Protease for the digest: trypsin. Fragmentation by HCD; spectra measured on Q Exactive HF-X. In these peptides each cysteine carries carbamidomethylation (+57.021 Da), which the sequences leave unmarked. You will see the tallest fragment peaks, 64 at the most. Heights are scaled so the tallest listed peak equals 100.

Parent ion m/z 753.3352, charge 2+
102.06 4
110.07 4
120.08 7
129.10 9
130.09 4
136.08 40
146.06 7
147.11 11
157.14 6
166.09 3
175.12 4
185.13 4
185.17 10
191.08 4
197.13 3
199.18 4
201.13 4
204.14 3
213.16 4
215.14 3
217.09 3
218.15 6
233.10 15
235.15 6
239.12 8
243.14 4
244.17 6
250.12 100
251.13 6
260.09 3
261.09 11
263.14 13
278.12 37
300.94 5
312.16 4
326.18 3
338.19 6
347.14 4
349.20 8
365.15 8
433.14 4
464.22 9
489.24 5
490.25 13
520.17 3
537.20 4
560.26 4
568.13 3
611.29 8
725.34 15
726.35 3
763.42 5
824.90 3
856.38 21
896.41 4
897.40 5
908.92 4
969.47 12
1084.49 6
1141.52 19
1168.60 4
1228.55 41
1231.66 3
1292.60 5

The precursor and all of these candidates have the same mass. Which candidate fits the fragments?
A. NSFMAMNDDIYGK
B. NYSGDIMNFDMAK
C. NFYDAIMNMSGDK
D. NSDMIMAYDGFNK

Candidate B.

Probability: 99%
Labelled peaks:
- 147.11: y1
- 218.15: y2
- 349.20: y3
- 464.22: y4
- 611.29: y5
- 725.34: y6
- 856.38: y7
- 969.47: y8
- 1084.49: y9
- 1141.52: y10
- 1228.55: y11
- 278.12: b2
- 365.15: b3
- 537.20: b5
- 129.10: y1-H2O
- 130.09: y1-NH3
- 201.13: y2-NH3
- 261.09: b2-NH3
- 347.14: b3-H2O
- 520.17: b5-NH3
- 250.12: a2
- 260.09: int. SGD
- 120.08: imm. F
- 136.08: imm. Y